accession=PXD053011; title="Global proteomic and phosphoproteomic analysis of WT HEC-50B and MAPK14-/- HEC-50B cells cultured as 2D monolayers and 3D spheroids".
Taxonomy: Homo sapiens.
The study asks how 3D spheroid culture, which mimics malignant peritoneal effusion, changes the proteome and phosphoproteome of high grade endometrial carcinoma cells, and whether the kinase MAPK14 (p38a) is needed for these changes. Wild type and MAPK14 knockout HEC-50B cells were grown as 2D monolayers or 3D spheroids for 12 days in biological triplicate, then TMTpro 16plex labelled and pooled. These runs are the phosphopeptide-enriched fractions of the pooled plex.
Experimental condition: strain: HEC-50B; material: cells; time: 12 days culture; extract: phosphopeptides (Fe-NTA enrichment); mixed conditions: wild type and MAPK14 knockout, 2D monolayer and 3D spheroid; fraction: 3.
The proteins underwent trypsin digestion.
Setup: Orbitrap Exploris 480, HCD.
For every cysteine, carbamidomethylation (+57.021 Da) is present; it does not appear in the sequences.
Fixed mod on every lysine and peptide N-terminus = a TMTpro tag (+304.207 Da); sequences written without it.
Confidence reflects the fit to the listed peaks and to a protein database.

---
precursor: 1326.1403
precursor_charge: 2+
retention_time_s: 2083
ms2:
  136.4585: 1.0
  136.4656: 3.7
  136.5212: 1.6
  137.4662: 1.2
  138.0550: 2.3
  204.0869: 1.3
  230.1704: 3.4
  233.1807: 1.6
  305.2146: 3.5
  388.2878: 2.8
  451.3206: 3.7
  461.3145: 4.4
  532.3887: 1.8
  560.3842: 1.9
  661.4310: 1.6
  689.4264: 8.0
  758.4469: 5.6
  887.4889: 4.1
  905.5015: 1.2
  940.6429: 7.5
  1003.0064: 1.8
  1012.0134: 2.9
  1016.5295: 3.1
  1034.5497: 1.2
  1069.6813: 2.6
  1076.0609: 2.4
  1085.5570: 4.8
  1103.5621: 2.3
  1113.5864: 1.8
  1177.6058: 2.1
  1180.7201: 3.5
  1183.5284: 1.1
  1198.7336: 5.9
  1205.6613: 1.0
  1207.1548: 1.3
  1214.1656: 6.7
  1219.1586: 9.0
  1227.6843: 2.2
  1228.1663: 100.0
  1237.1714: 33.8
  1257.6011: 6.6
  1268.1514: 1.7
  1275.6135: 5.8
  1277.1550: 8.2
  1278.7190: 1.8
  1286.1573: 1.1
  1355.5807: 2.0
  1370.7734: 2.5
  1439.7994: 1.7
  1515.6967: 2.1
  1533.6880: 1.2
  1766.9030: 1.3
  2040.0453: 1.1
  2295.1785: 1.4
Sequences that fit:
  RVES[Phospho]EES[Phospho]GDEEGKK - almost certain, 99%
Calculated mass: 2650.2710 Da; Share of listed intensity explained: 25%; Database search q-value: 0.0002; Source protein: Protein phosphatase 1 regulatory subunit 7 (PPP1R7, Q15435); Location: 21-34; Neutral mass: 2650.266 Da; Residues whose order the peaks leave open: S4-S7, G8-D9, G12-K13
Labelled peaks: y1 = 451.3206, y3 = 940.6429, y4 = 1069.6813, y5 = 1198.7336, y7 = 1370.7734, b1 = 461.3145, b2 = 560.3842, b3 = 689.4264, y5-H2O = 1180.7201, y8-H3PO4 = 1439.7994, b4-H3PO4 = 758.4469, b5-H3PO4 = 887.4889, b6-H3PO4 = 1016.5295, b7-H3PO4 = 1183.5284, b9-H3PO4 = 1355.5807, a2 = 532.3887, a3 = 661.4310, parent-H3PO4(2+) = 1277.1550, tag ion = 305.2146